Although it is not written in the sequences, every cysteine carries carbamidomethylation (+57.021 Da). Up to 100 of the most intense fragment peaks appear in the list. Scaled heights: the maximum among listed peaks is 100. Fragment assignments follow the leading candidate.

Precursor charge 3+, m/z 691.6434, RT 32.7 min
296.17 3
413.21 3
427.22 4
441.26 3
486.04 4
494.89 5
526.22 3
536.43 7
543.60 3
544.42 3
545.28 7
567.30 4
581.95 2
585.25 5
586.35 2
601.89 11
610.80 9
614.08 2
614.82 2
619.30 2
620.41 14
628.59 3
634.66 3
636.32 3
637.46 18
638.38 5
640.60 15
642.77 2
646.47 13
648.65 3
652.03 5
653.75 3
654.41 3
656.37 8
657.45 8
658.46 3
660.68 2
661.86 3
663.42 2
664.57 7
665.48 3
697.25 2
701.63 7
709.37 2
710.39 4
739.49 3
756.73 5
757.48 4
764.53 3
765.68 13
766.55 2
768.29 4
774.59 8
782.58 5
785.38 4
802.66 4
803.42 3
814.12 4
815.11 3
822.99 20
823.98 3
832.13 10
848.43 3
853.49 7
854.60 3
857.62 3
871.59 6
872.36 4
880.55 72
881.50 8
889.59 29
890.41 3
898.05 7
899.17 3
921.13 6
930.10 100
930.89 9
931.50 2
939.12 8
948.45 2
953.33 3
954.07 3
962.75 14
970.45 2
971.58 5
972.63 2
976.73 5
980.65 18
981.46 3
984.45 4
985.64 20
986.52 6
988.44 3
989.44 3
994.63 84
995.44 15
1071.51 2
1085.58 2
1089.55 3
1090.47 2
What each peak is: none
Proposed sequence: no reliable match

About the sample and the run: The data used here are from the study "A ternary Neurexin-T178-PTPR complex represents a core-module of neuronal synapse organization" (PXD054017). Organisms in this study: Mus musculus and Rattus norvegicus. Conditions of this sample: material: brain membrane fraction; treatment: affinity purification with anti-NRX1-3; method: Orbitrap Elite, CID top10. Protein digestion was performed with trypsin. The fragments were produced by CID. Expect fragment mass errors of up to 0.5 m/z.